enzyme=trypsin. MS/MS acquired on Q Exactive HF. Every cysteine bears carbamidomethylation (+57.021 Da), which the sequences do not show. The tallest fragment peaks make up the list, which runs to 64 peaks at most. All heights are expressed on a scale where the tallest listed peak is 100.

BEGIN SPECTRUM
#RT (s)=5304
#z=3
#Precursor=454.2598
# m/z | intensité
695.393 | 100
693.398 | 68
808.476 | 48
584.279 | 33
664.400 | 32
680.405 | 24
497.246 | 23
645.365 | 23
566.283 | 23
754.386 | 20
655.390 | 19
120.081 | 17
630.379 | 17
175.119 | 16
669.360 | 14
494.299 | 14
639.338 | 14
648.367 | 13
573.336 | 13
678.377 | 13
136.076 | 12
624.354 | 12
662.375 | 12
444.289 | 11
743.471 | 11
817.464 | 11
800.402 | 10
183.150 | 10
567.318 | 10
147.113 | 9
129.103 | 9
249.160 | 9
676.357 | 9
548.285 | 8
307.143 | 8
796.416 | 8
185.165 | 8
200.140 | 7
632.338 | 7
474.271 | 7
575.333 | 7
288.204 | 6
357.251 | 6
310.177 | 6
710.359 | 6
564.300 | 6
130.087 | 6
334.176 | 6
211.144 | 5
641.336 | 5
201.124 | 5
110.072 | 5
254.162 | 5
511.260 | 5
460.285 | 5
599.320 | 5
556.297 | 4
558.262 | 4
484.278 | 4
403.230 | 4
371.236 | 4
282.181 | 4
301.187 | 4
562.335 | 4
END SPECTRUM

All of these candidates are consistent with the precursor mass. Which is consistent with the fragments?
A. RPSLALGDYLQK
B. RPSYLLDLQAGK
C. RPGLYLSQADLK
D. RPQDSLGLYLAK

Chosen: D (RPQDSLGLYLAK).

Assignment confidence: 0.99
Marked peaks: 584.279 -> b5+, 664.400 -> y6+, 497.246 -> b4+, 754.386 -> b7+, 494.299 -> y4+, 136.076 -> imm Y, 147.113 -> y1+, 129.103 -> y1-H2O+, 200.140 -> y2-H2O+, 130.087 -> y1-NH3+, 201.124 -> y2-NH3+, 254.162 -> b2+, 599.320 -> b11-NH3++